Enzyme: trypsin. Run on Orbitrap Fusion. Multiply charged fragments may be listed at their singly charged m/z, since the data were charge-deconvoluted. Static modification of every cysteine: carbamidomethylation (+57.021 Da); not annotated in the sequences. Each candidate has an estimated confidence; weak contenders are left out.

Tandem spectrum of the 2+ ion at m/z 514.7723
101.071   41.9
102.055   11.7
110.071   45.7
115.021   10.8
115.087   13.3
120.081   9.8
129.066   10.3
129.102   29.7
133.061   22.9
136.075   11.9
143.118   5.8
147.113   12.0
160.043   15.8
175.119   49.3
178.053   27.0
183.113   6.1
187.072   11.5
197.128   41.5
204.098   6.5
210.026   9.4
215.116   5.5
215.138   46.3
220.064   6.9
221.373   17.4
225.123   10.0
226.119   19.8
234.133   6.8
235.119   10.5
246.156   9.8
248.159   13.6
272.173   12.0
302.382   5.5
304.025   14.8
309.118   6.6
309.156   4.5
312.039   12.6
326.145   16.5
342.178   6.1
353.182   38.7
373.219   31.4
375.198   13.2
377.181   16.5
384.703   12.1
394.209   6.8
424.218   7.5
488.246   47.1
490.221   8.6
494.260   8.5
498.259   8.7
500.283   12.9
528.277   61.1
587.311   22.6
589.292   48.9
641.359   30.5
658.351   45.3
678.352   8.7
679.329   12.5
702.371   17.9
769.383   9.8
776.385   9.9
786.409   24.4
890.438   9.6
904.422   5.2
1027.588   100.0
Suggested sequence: EIQAVDTPR - 99%
Mods: none
Elemental formula: C43H73N13O16
Calculated mass: 1027.5298 Da
Share of listed intensity explained: 33%
Bond coverage: 7 of 8
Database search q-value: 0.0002
Residues the ladder does not order: E1-I2
Labelled peaks: {"175.119": "y1+ +R", "272.173": "y2+ +P", "373.219": "y3+ +T", "488.246": "y4+ +D", "587.311": "y5+ +V", "658.351": "y6+ +A", "786.409": "y7+ +Q", "769.383": "y7-NH3+", "384.703": "y7-H2O++", "225.123": "b2-H2O+", "353.182": "b3-H2O+", "424.218": "b4-H2O+", "102.055": "a1+", "215.138": "a2+", "101.071": "imm Q"}